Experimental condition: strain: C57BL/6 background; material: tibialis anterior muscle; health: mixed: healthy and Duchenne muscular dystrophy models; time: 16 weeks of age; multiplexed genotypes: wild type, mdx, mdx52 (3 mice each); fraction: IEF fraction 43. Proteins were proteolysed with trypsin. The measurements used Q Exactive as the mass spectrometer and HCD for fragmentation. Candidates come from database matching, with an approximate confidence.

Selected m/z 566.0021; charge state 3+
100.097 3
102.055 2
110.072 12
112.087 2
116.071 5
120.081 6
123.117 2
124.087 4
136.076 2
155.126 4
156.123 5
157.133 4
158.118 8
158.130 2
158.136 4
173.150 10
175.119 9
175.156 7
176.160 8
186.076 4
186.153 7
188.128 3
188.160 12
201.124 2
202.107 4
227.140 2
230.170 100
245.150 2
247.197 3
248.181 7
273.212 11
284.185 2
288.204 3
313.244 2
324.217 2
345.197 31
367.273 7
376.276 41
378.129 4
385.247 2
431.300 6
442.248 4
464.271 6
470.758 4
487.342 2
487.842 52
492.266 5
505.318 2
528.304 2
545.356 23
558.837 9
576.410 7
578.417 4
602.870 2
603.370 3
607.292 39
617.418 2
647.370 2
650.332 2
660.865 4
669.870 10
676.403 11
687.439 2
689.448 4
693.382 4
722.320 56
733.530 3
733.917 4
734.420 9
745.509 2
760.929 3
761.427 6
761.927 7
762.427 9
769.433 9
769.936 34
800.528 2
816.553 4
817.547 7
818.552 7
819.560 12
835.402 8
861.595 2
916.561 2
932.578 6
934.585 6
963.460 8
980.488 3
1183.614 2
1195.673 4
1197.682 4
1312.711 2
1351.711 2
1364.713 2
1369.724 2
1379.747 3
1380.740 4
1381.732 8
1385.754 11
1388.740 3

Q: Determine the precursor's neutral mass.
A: A neutral mass of 1694.984 Da follows from (m/z − 1.00728) × 3.

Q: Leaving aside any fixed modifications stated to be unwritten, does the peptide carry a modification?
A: Yes. To report: a TMT 6/10/11-plex tag on the N-terminus, a TMT 6/10/11-plex tag on K7 and a TMT 6/10/11-plex tag on K8.

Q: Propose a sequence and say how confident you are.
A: (tmt)-DFDDIQK(tmt)K(tmt), probability 99%

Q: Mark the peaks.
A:
376.28	y1+ +K(tmt)
733.53	y2+ +K(tmt)
367.27	y2++
861.60	y3+ +Q
431.30	y3++
487.84	y4++ +I
545.36	y5++ +D
602.87	y6++ +D
676.40	y7++ +F
345.20	b1+ +(tmt)-D
492.27	b2+ +F
607.29	b3+ +D
722.32	b4+ +D
835.40	b5+ +I
963.46	b6+ +Q
660.87	b7++ +K(tmt)
464.27	a2+
378.13	int. FDD
120.08	imm. F
230.17	intact tag

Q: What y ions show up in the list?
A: y1, y2, y3, y4, y5, y6 and y7.

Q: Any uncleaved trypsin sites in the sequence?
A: 1 missed, following K7.

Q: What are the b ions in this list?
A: b1, b2, b3, b4, b5, b6 and b7.